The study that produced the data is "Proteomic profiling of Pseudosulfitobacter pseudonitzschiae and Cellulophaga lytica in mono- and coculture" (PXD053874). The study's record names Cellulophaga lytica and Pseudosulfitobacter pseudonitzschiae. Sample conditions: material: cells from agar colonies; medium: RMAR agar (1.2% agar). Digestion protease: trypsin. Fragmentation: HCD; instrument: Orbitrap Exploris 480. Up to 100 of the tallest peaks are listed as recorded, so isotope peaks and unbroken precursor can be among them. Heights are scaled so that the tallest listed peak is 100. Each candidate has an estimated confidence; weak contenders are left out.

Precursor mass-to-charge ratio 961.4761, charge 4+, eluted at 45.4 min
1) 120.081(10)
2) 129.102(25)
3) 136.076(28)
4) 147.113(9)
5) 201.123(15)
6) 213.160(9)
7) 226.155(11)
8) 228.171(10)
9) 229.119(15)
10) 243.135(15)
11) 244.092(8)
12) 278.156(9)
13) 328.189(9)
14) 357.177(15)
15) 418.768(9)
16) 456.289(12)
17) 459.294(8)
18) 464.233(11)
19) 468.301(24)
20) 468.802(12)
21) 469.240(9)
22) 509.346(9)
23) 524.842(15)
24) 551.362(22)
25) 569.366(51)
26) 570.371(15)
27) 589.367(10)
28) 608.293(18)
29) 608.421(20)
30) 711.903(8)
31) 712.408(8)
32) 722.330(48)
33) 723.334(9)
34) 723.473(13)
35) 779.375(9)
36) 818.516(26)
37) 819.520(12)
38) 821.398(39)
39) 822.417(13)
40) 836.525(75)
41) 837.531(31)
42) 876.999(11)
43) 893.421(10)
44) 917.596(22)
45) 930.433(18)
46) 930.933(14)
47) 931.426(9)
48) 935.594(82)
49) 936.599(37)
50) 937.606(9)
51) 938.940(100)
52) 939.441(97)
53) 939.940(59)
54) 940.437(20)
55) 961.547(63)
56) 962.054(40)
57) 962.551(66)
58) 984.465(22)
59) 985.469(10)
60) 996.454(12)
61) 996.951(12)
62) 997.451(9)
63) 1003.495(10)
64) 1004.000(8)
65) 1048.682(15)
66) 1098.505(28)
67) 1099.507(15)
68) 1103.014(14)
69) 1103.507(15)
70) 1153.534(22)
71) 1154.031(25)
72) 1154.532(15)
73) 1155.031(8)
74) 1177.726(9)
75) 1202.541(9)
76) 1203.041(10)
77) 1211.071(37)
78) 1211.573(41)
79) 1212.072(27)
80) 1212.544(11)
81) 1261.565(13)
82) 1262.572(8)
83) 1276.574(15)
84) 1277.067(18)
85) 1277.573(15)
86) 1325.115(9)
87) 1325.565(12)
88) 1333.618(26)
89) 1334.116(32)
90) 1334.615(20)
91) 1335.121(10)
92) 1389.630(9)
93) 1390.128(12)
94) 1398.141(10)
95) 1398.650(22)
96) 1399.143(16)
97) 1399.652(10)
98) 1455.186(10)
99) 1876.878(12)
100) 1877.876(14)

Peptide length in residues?
Residues: 33.

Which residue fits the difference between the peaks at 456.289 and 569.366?
For a gap of 113.077, the match is leucine or isoleucine (L/I), with residue mass 113.084.

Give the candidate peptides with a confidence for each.
EVVKIPGIVLENMDTNVDPKQDFYNYVNGSWMK
ID confidence: 0.99

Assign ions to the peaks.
{"938.94": "y15++", "939.44": "y15++ isotope", "935.59": "b9", "836.53": "b8", "939.94": "y15++ 2nd isotope", "569.37": "b5", "722.33": "y6", "821.40": "y7", "936.60": "b9 isotope", "837.53": "b8 isotope", "136.08": "Y immonium", "1098.51": "y9", "818.52": "b8-H2O", "1154.03": "y19++ isotope", "129.10": "y1-H2O", "468.30": "b9++", "1153.53": "y19++", "551.36": "b5-H2O", "984.47": "y8", "917.60": "b9-H2O", "940.44": "y15++ 3rd isotope", "1277.07": "y21++ isotope", "608.29": "y5", "930.43": "y15-NH3++", "1277.57": "y21++ 2nd isotope", "1103.51": "y18++ isotope", "570.37": "b5 isotope", "1154.53": "y19++ 2nd isotope", "1048.68": "b10", "229.12": "b2", "1276.57": "y21++", "201.12": "a2", "357.18": "LEN internal", "243.14": "LE internal", "524.84": "b10++", "1099.51": "y9 isotope", "930.93": "y15-NH3++ isotope", "1877.88": "y15 isotope", "1103.01": "y18++", "1261.57": "y10", "996.95": "y16++ isotope", "996.45": "y16++", "456.29": "b4", "468.80": "b9++ isotope", "1876.88": "y15", "819.52": "b8-H2O isotope", "226.16": "PK internal", "464.23": "y3", "589.37": "b11++", "985.47": "y8 isotope", "120.08": "F immonium", "228.17": "VK internal", "469.24": "DPKQ internal", "997.45": "y16++ 2nd isotope", "278.16": "y2", "213.16": "IV internal", "779.38": "PKQDFY internal", "328.19": "b3", "937.61": "b9 2nd isotope", "418.77": "b8++", "723.33": "y6 isotope", "1177.73": "b11", "147.11": "y1", "459.29": "b9-H2O++", "1155.03": "y19++ 3rd isotope", "712.41": "b13++ isotope", "711.90": "b13++", "1262.57": "y10 isotope", "244.09": "EN internal"}

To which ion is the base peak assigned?
That's y15++ at m/z 938.940, in other words the last 15 residues (PKQDFYNYVNGSWMK), charge 2+.